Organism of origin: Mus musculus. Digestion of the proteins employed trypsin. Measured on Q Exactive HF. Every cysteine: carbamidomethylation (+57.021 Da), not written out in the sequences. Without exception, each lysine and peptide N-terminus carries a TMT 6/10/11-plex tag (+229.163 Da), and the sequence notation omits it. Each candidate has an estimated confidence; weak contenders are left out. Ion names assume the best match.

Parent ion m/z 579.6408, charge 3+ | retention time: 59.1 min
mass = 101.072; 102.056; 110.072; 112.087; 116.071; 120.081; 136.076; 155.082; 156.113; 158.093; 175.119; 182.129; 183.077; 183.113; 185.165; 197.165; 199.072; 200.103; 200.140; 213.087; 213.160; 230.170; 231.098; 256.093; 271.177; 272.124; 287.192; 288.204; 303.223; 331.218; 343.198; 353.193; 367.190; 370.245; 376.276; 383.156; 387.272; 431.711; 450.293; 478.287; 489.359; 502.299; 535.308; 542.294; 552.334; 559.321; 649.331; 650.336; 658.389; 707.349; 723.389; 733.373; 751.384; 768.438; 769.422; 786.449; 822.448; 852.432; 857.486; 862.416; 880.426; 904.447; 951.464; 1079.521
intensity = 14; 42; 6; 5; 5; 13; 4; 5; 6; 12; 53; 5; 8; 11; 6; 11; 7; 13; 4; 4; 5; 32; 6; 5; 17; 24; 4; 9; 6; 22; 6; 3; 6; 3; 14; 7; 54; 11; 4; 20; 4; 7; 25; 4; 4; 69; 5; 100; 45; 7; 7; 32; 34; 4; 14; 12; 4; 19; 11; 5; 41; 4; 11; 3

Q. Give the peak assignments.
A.
- 650.336: b4
- 559.321: y5
- 387.272: y3
- 175.119: y1
- 658.389: y6
- 102.056: Imm-E
- 880.426: b6
- 751.384: b5
- 733.373: b5-H2O
- 230.170: intact tag
- 535.308: b3
- 272.124: internal VGD
- 331.218: b1
- 478.287: b2
- 852.432: a6
- 271.177: y2-NH3
- 769.422: y7-NH3
- 101.072: Imm-Q
- 200.103: internal AQ
- 120.081: Imm-F
- 158.093: y1-NH3
- 786.449: y7
- 857.486: y8
- 951.464: b7
- 288.204: y2
- 723.389: a5
- 502.299: y4
- 303.223: a1
- 185.165: internal VL-CO
- 231.098: internal TE
- 862.416: b6-H2O
- 213.160: internal VL
- 112.087: Imm-R-NH3
- 542.294: y5-NH3
- 450.293: a2
- 213.087: internal TE-H2O
- 768.438: y7-H2O
- 1079.521: b8
- 370.245: y3-NH3

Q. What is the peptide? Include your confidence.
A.
#1 TFGDTEAQVGDVLR (99%)